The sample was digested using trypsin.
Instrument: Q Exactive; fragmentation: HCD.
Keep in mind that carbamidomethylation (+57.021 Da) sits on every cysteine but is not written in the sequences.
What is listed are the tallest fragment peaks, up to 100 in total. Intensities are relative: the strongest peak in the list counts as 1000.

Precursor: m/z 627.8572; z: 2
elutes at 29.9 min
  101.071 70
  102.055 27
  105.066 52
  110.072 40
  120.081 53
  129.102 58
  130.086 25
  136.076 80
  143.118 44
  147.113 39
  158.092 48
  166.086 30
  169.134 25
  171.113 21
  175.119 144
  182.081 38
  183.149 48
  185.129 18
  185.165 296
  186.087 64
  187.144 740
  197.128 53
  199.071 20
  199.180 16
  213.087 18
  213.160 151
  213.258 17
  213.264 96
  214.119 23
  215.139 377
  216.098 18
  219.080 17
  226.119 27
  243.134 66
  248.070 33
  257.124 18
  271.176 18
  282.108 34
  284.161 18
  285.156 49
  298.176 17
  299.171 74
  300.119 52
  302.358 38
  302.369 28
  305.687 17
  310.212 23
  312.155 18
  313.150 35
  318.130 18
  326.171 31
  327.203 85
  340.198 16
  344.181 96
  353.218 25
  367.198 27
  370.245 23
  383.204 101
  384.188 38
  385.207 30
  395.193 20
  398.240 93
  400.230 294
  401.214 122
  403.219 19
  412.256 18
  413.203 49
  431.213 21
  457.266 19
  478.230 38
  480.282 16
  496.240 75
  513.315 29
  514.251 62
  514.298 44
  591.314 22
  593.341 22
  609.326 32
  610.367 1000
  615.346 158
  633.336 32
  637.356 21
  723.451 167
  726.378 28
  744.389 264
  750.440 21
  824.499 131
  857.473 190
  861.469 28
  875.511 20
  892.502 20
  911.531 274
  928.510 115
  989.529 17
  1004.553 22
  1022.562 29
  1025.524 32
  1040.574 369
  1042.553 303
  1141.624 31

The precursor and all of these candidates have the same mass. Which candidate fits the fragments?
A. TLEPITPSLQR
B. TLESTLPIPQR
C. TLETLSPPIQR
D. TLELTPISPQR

Option: B; peptide: TLESTLPIPQR. Matched b and y ions stand at 5 for A, 12 for B, 8 for C and 7 for D.

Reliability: confident, 99%
Fragment annotation: 610.37 -> y5 | 187.14 -> a2 | 215.14 -> b2 | 1040.57 -> y9 | 400.23 -> y3 | 911.53 -> y8 | 723.45 -> y6 | 175.12 -> y1 | 824.50 -> y7 | 383.20 -> y3-NH3 | 344.18 -> b3 | 101.07 -> imm Q | 243.13 -> int(LE) | 514.25 -> b5-H2O | 197.13 -> b2-H2O | 300.12 -> int(EST-H2O) | 413.20 -> b4-H2O | 158.09 -> y1-NH3 | 326.17 -> b3-H2O | 513.32 -> y4 | 1022.56 -> y9-H2O | 226.12 -> int(PQ) | 102.06 -> imm E | 593.34 -> y5-NH3 | 431.21 -> b4 | 403.22 -> a4 | 318.13 -> int(EST) | 305.69 -> y5²⁺